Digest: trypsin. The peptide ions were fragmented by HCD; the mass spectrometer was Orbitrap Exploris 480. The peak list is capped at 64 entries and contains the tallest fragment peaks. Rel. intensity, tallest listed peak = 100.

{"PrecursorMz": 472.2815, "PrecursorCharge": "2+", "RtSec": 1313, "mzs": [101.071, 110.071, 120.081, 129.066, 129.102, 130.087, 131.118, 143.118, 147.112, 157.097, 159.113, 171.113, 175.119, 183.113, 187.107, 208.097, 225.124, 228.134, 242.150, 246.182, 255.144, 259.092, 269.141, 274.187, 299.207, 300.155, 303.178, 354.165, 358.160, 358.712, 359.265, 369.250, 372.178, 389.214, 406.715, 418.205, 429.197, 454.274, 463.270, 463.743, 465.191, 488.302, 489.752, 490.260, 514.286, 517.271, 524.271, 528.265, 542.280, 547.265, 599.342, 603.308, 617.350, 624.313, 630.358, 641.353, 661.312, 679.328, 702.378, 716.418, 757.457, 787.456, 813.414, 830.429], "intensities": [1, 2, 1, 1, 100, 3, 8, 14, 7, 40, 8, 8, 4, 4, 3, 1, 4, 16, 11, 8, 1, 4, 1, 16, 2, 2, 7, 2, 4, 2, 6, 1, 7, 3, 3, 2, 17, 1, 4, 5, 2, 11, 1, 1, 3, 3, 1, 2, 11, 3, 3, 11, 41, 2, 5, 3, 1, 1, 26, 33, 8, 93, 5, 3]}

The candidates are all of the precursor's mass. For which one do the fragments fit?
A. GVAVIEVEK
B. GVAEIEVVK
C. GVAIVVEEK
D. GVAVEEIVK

D, GVAVEEIVK.

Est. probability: 90%
Fragment annotation:
147.112,y1
246.182,y2
359.265,y3
617.350,y5
716.418,y6
358.712,y6++
787.456,y7
157.097,b2
228.134,b3
130.087,y1-NH3
599.342,y5-H2O
129.102,a2
463.270,precursor-H2O++
143.118,internal VA-CO
171.113,internal VA
259.092,internal EE
300.155,internal AVE
354.165,internal EEI-H2O
358.160,internal VEE
372.178,internal EEI
429.197,internal AVEE